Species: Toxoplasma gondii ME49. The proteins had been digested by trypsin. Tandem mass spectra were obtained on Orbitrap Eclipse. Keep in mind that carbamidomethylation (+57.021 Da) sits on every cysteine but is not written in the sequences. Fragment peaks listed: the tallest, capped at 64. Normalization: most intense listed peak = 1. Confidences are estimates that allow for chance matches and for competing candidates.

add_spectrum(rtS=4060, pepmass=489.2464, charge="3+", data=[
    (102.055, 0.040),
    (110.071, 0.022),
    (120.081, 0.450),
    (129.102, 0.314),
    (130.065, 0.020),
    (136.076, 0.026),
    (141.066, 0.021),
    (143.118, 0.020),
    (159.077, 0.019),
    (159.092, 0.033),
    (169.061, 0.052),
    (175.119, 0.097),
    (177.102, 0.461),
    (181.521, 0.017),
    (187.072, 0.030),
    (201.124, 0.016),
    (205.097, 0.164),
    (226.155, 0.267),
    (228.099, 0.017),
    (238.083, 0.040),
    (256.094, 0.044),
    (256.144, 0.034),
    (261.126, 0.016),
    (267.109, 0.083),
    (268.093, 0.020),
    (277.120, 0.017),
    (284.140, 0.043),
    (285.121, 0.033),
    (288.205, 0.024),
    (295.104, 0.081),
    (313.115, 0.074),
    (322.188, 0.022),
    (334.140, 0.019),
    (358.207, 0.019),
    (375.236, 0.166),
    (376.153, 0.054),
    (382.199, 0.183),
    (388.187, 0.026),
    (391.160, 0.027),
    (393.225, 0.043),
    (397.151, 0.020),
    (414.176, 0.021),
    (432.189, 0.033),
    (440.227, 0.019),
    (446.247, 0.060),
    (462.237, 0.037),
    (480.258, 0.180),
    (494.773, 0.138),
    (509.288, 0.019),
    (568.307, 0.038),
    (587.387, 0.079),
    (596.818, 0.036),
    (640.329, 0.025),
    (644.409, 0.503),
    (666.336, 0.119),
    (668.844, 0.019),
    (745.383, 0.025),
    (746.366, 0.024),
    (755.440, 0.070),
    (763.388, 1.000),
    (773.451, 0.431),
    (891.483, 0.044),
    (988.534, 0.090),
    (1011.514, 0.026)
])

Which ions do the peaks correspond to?
763.388  y6
120.081  imm F
226.155  internal PK
382.199  y6 2+
480.258  y4
494.773  y8 2+
666.336  y5
175.119  y1
988.534  y8
313.115  b4-H2O
446.247  y7 2+
169.061  b2-H2O
256.094  b3-H2O
891.483  y7
284.140  internal PW
393.225  y3
102.055  a1
568.307  y9 2+
596.818  y10 2+
256.144  internal PW-CO
159.092  imm W
187.072  b2
745.383  y6-H2O
640.329  y11 2+
746.366  y6-NH3
322.188  y2
509.288  internal PKPW
668.844  y12 2+
159.077  a2

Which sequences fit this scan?
EGSGFPKPWSAFR, 99%
Probable second peptide in the scan: GFEGVISLR, 2+, precursor 489.27. Ions: b2 205.097, y2 288.205, b3 334.140, y3 375.236, b4 391.160, y5 587.387, y6 644.409, y7 773.451